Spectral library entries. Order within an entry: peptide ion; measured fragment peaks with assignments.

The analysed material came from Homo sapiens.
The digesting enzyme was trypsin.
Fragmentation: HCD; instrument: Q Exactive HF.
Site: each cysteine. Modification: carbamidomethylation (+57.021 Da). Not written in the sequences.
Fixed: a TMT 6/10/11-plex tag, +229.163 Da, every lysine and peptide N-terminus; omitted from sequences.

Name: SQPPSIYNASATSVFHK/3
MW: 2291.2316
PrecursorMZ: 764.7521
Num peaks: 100
110.0716 37 immonium H
119.0494 4
120.0811 10 immonium F
136.0758 89 immonium Y
156.0769 6
158.0925 4 internal NA-CO
159.0765 5 internal AS
159.1127 3
167.0815 3 internal PS-H2O
171.0765 5
173.1498 4
175.1190 4
176.1596 3
185.0920 3 internal PS
186.0875 7 internal NA
188.1596 4
212.1028 3
224.1027 3
230.1703 65 cleaved tag
230.1764 5
233.0922 3
242.1135 6 internal SAT-H2O
248.1806 10
249.1595 3
250.1186 3 internal YN-CO
255.1087 8
257.1396 4 internal FH-CO
257.1710 30 y2++
260.1239 3 internal SAT
261.0871 4
264.1342 7 internal PPS-H2O
268.1082 4
270.1449 4
271.6604 10
278.1136 26 internal YN
282.1449 7 internal PPS
285.1347 9 internal FH
289.2069 4 a1
311.1347 3
313.2434 3
317.2023 19 b1
320.1870 4
329.1453 3
330.7053 10 y3++
334.2289 5
349.1508 7 internal YNA
349.2231 3
354.6976 13
363.7028 11
367.2342 8
375.2725 5
376.2758 96 y1
377.2181 3
380.2394 3 y4++
386.2609 4
395.2289 5 internal PPSI
397.2426 7
401.1458 6
411.2399 14
417.2660 15 a2
418.1719 3
420.2450 7
423.7551 3 y5++
427.2506 9 b2-H2O
444.2579 5
445.2609 100 b2
495.3238 4 y2-H2O
501.7762 5
512.3321 3
513.3349 73 y2
542.3138 9 b3
558.2932 4 internal PPSIY
594.3170 28
659.3998 3
660.4032 63 y3
672.3347 8 internal PPSIYN
698.4036 10 a5
700.3994 10
708.3879 36 b5-H2O
725.3963 3
726.3984 68 b5
732.9344 3
743.3708 4
759.4715 14 y4
793.4748 4
811.4875 22 a6
821.4720 13 b6-H2O
838.4777 4
839.4824 86 b6
846.5038 19 y5
947.5521 17 y6
974.5515 5 a7
1002.5461 26 b7
1018.5882 12 y7
1105.6212 12 y8
1116.5892 12 b8
1176.6617 4 y9
1187.6261 5 b9
1274.6571 3 b10
1290.6998 3 y10
Certainty: 99%

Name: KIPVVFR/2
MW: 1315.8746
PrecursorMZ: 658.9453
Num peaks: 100
110.0716 99
112.0873 7 immonium R-NH3
115.0869 9
116.0709 9
120.0810 22 immonium F
155.1260 10
156.1233 6
157.1330 5
158.0925 16 y1-NH3
158.1361 6
159.1333 6
169.1336 9
173.1497 9
175.1190 83 y1
175.1563 6
176.1597 8
179.0928 11
186.1529 6
188.1597 7
190.0974 7
193.1086 6
195.0878 5
197.1035 10
197.1285 15
208.2048 9
219.1493 6
225.0982 7
229.1668 5
230.1704 100 cleaved tag
230.1765 15
247.1442 5
247.1968 7
248.1807 19
248.1873 5
269.1067 4
280.2203 9
294.2178 19
296.1968 15 internal PVV
305.1607 14 y2-NH3
322.1874 10 y2
336.7621 23
350.7597 42
376.2757 17
399.2864 10
404.2296 6 y3-NH3
421.2557 6 y3
429.3024 10
430.2992 9
432.3125 11
433.3096 17
434.8229 54
447.3126 8
448.3151 9
448.8203 63 b4++
484.3571 14
498.3547 27 b5++
508.2520 13
518.2368 6
534.3451 17
536.2466 7
537.2497 9
542.3868 10
543.3862 13
545.3975 11
546.3937 15
559.4337 17 a1
571.8893 6 b6++
586.4249 5
587.4285 66 b1
600.3508 7 y5-NH3
617.3770 31 y5
647.4288 11
648.4321 13
650.4319 18 parent-NH3++
672.5171 16 a2
700.5120 33 b2
707.9248 7
730.4606 15 y6
739.5061 4
741.5176 5
742.5147 6
764.4654 5
778.4701 5
779.4729 6
780.4724 8
806.4651 6
841.5837 6
868.6378 13 a4
877.5020 8
895.4842 5
896.6335 21 b4
995.7020 14 b5
1087.7188 14
1141.7292 13
1142.7247 13
1144.7397 15
1158.7561 51
1159.7557 75
1161.7654 58
1162.7635 89
Certainty: 95%

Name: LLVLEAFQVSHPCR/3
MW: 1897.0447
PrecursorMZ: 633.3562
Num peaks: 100
110.0716 56 immonium H
115.0869 4
120.0810 100 immonium F
132.0809 3
136.0758 12
158.0925 4 y1-NH3
159.0918 12
165.1024 6
173.1285 3
173.1497 3
175.1190 23 y1
179.0928 3
183.1129 5
185.1277 3
185.1649 3
191.1180 6 internal AF-CO
197.1034 3 internal SH-CO
200.1395 4
219.1130 3 internal AF
225.0982 8 internal SH
230.0959 4 internal PC-CO
230.1704 49 cleaved tag
230.1765 10
235.1188 5 internal HP
242.1499 4
243.1340 8 internal LE
248.1807 10
248.1872 4
258.0908 13 internal PC
275.1172 9
276.1010 3
276.1344 8 internal FQ
285.1344 3 y4++
286.1296 4
306.1561 3 internal VSH-H2O
312.6901 4
315.2589 12 a1
318.1229 9 y2-NH3
324.1666 5 internal VSH
335.1493 4 y2
341.1935 4
343.2537 33 b1
344.2130 4
372.1701 8
376.2758 21
384.2956 4
406.2173 3
407.2036 4
415.1758 27 y3-NH3
419.2456 10
428.3429 5 a2
432.2024 47 y3
435.1987 3
444.3022 3
447.3129 3
454.7639 5
455.3351 3
456.3383 58 b2
457.2390 4
458.2810 12
463.2775 4
463.3072 5
481.3426 11
518.7938 8
527.4119 7 a3
534.3447 3
554.4036 4
555.4070 84 b3
562.3555 7
569.2615 12 y4
575.8157 9
591.3709 5
656.2933 35 y5
657.3546 7
662.4079 4
666.8682 4
668.4908 52 b4
711.3874 4
723.4404 3
729.3976 5
755.3614 26 y6
756.4237 6
769.5383 8 a5
797.5334 59 b5
802.4104 3
837.4852 3
840.5743 3 a6
865.4093 3 y7-H2O
866.3933 8 y7-NH3
868.5708 37 b6
882.4621 3
883.4193 13 y7
883.4659 3
908.5200 5
911.5034 3
987.6437 3 a7
997.5665 4
1015.6371 5 b7
1030.4897 7 y8
1101.5255 5 y9
Certainty: 99%

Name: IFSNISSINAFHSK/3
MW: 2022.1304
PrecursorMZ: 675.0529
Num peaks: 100
110.0717 81 immonium H
120.0811 28 immonium F
136.0758 6
155.1180 3
156.0770 3
157.0610 4
158.0926 7 internal NA-CO
159.0919 3
166.0614 3
173.1286 9 internal IS-CO
173.1498 6
175.1191 5
175.1564 3
176.1598 4
183.1130 5 internal IS-H2O
186.0875 7 internal NA
186.1531 4
188.1597 7
200.1394 3 internal NI-CO
201.1234 5 internal IS
202.0824 3 internal SN
225.0981 6 internal HS
228.1345 8 internal NI
229.1669 3
230.1705 97 cleaved tag
230.1766 12
248.1808 18
248.1874 6
257.1395 4 internal FH-CO
268.1080 3
270.1449 5
285.1348 8 internal FH
291.6818 10 y3-H2O++
300.6872 15 y3++
301.2433 6
313.2436 3
315.1662 3 internal SNI
315.2594 16 a1
329.2372 5
331.2175 3
337.1974 2
343.2542 28 b1
349.1506 2 internal FSN
367.1618 3
376.2759 46 y1
384.2969 7
400.2763 3
402.7447 3
428.7425 5
433.2974 5
437.2554 7
444.3021 5
445.2969 6 y2-H2O
456.3383 4
463.3079 96 y2
473.2929 6
473.3288 10
477.3236 5
490.3230 24 b2
516.3347 4
521.3561 2
543.3711 7
549.3610 3 a3
559.3447 6 b3-H2O
569.4226 3
570.3883 4
574.3316 3
577.3553 21 b3
582.3572 8 y3-H2O
600.3672 41 y3
609.3089 3
629.4191 2
642.9369 8
656.4538 4
663.4030 10 a4
673.3875 9 b4-H2O
683.4717 3
691.3979 100 b4
694.3616 7
700.4270 3
742.5034 3
747.4354 14 y4
776.4875 10 a5
777.3983 3
795.4094 5
804.4821 24 b5
818.4727 7 y5
873.5037 11 b6-H2O
888.5165 3
891.5142 18 b6
932.5142 9 y6
942.5253 5
950.5518 5 a7
960.5364 26 b7-H2O
978.5467 17 b7
1020.6303 4
1073.6190 4 b8-H2O
1130.7495 2
1205.6744 6 b9
1276.7112 3 b10
Certainty: 99%